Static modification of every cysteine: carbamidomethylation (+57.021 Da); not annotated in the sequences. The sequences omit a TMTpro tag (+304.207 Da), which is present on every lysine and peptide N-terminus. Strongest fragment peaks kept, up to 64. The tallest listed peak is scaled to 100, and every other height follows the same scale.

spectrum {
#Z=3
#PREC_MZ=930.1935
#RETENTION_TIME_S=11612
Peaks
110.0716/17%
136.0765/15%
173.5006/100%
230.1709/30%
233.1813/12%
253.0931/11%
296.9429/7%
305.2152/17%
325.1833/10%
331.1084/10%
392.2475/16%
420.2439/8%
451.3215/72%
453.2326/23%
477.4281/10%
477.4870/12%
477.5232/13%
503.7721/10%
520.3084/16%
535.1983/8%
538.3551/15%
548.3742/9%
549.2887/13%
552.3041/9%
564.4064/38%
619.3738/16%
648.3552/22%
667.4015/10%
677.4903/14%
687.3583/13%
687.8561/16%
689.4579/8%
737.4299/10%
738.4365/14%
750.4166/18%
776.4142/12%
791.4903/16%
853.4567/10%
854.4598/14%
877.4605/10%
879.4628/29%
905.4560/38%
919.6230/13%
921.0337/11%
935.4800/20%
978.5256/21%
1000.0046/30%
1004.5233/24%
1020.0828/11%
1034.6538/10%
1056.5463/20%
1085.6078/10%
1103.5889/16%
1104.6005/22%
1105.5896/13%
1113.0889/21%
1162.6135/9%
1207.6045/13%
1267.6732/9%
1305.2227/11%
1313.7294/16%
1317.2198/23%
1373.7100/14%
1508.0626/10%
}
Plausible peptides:
1) SQVMEVGGDKDDEIILK, high, 99%
PTMs: only the fixed ones | Monoisotopic mass: 2787.5510 Da | Bond coverage: 13 of 16 | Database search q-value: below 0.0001 | Source protein: MKI67 FHA domain-interacting nucleolar phosphoprotein (Nifk, Q91VE6) | Residues: 270-286 | Species: Mus musculus | Observed mass: 2787.559 Da | Residues the ladder does not order: G7-D9, K10-D11
Fragment matches:
* 451.3215 = y1
* 564.4064 = y2
* 677.4903 = y3
* 919.6230 = y5
* 1034.6538 = y6
* 791.4903 = y8++
* 1020.0828 = y13++
* 1085.6078 = y14++
* 392.2475 = b1
* 520.3084 = b2
* 619.3738 = b3
* 750.4166 = b4
* 879.4628 = b5
* 978.5256 = b6
* 1207.6045 = b9
* 935.4800 = b12++
* 1000.0046 = b13++
* 1056.5463 = b14++
* 1113.0889 = b15++
* 305.2152 = tag ion
Likely co-fragmented peptide: DEVQEVVYFPAVDHDAESK/3 at m/z 929.14, with y2 538.3551, b2 549.2887, b3 648.3552, y3 667.4015, y4 738.4365, b4 776.4142, y5 853.4567, b5 905.4560, b6 1004.5233, b7 1103.5889

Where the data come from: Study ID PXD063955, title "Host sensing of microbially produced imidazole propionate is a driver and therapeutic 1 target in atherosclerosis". The sample is from Mus musculus. Proteins were digested with trypsin. Instrument: Orbitrap Fusion, HCD.